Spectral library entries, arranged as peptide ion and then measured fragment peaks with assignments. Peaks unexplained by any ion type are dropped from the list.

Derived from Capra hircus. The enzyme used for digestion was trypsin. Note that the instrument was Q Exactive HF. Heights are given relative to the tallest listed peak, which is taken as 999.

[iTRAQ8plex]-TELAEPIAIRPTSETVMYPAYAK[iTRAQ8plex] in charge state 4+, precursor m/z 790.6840
104.053 215 immonium M
136.076 999 immonium Y
169.097 271 int PA
332.161 123 int TVM
406.256 73 b1
427.256 124 y5++
451.313 321 y1
522.351 312 y2
535.298 184 b2
648.380 166 b3
685.414 301 y3
719.420 139 b4
756.448 136 y4
848.463 234 b5
853.501 290 y5
907.005 114 b14++
907.503 187 b14++ iso1
948.522 173 b15-H2O++
957.527 236 b15++
958.027 350 b15++ iso1
998.559 56 b16-NH3++
1007.063 188 b16++
1007.560 333 b16++ iso1
1072.589 74 b17++
Confidence in the match: near certain

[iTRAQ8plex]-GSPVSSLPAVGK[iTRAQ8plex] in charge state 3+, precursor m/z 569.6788
169.097 748 int PA
305.208 188 tag ion
362.230 230 b1
388.251 101 y5++
421.268 144 a2
431.251 522 b2-H2O
449.262 999 b2
451.316 323 y1
508.335 812 y2
607.404 397 y3
645.381 240 b4
678.440 258 y4
714.404 214 b5-H2O
732.418 175 b5
775.492 536 y5
801.436 578 b6-H2O
819.451 343 b6
Confidence in the match: near certain